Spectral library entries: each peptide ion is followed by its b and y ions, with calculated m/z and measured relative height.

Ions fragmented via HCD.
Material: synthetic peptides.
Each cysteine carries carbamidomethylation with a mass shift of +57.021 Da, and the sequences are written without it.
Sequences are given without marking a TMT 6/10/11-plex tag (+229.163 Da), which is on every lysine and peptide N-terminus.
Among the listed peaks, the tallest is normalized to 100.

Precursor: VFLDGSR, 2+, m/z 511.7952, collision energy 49
175.12	81	y1
262.15	4	y2
319.17	100	y3
329.24	57	b1
434.20	4	y4
476.31	46	b2
547.28	3	y5
589.39	8	b3
694.35	5	y6
704.42	15	b4
761.44	3	b5

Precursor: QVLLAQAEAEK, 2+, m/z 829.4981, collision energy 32
358.23	95	b1
376.28	53	y1
457.30	90	b2
505.32	23	y2
570.38	100	b3
576.36	46	y3
683.47	77	b4
705.40	26	y4
754.50	48	b5
776.44	43	y5
882.56	30	b6
904.49	37	y6
953.60	17	b7
975.53	68	y7
1082.64	20	b8
1088.61	40	y8
1153.68	9	b9
1201.70	35	y9
1282.72	12	b10
1300.77	26	y10

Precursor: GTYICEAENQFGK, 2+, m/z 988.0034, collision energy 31
287.19	22	b1
376.28	44	y1
388.24	44	b2
433.30	100	y2
551.30	100	b3
580.37	67	y3
664.39	89	b4
708.42	33	y4
822.47	67	y5
824.42	33	b5
951.51	33	y6
953.46	78	b6
1022.55	67	y7
1024.50	44	b7
1151.59	33	y8
1153.54	56	b8
1267.58	33	b9
1311.62	89	y9
1395.64	44	b10
1424.70	33	y10
1542.71	22	b11
1587.77	22	y11
1599.73	11	b12

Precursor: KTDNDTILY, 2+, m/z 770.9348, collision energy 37
182.08	3	y1
295.17	3	y2
459.28	3	b4++
516.79	100	b5++
567.31	61	b6++
587.43	3	b1
623.86	17	b7++
680.40	3	b8++
803.50	2	b3
1032.57	8	b5
1133.62	5	b6
1246.70	1	b7

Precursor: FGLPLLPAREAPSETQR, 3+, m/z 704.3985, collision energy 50
175.12	38	y1
303.18	6	y2
377.24	20	b1
404.23	12	y3
434.26	68	b2
533.27	2	y4
547.34	100	b3
597.88	1	b9++
620.30	3	y5
621.32	3	y11++
644.40	9	b4
717.35	10	y6
757.48	16	b5
788.39	11	y7
870.57	4	b6
917.43	5	y8

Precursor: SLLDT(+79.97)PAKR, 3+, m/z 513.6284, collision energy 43
175.12	31	y1
266.69	2	y2++
302.21	2	y3++
317.20	24	b1
350.74	100	y4++
430.29	36	b2
543.37	30	b3
658.40	36	b4
700.47	2	y4

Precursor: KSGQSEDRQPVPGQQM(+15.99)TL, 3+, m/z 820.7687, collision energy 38
132.10	7	y1
233.15	24	y2
294.22	3	b1++
337.73	2	b2++
366.24	3	b3++
380.18	5	y3
430.27	5	b4++
473.79	3	b5++
508.24	2	y4
538.31	8	b6++
587.43	8	b1
595.82	22	b7++
673.88	28	b8++
731.48	1	b3
737.90	21	b9++
786.43	34	b10++
790.38	23	y7
835.96	100	b11++
859.54	2	b4
884.49	3	b12++
913.00	14	b13++
977.03	38	b14++
1041.06	20	b15++
1075.61	4	b6
1190.64	9	b7

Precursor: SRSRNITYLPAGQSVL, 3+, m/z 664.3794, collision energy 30
132.10	17	y1
231.17	27	y2
318.20	2	y3
604.34	10	b8++
660.88	51	b9++
671.37	5	y7
709.41	5	b10++
744.93	34	b11++
773.44	49	b12++
837.47	54	b13++
837.97	100	y15++
880.98	56	b14++
930.52	10	b15++

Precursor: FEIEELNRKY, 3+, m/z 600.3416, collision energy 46
182.08	2	y1
348.22	2	y3++
377.24	30	b1
405.25	1	y4++
461.79	8	y5++
506.28	100	b2
526.31	6	y6++
539.34	25	y2
590.83	2	y7++
619.37	41	b3
630.84	3	b8++
647.37	4	y8++
695.44	1	y3
711.89	3	y9++
748.41	51	b4
809.48	2	y4
877.45	27	b5
922.57	2	y5
990.53	4	b6
1051.61	3	y6
1104.58	5	b7
1180.65	4	y7
1260.68	2	b8
1293.74	2	y8
1422.78	2	y9

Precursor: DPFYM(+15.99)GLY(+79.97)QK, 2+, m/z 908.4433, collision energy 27
345.20	100	b1
376.28	13	y1
442.25	2	b2
504.33	5	y2
589.32	9	b3
614.29	2	y7++
736.35	22	y9++
747.36	6	y3
752.38	11	b4
860.45	4	y4
917.47	17	y5
956.44	1	b6
1064.50	6	y6
1069.52	2	b7
1227.57	3	y7
1440.61	2	b9
1471.69	23	y9

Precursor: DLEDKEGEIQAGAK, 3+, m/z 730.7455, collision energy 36
345.20	33	b1
376.28	43	y1
447.31	15	y2
458.28	7	b2
504.33	39	y3
530.31	15	b5++
575.37	55	y4
587.32	13	b3
594.83	21	b6++
623.34	15	b7++
687.86	100	b8++
702.35	57	b4
703.43	20	y5
744.40	33	b9++
744.94	61	y10++
802.46	16	y11++
808.43	53	b10++
816.51	17	y6
843.95	14	b11++
866.98	7	y12++
872.46	16	b12++
907.98	9	b13++
923.52	30	y13++
1002.58	20	y8
1131.62	5	y9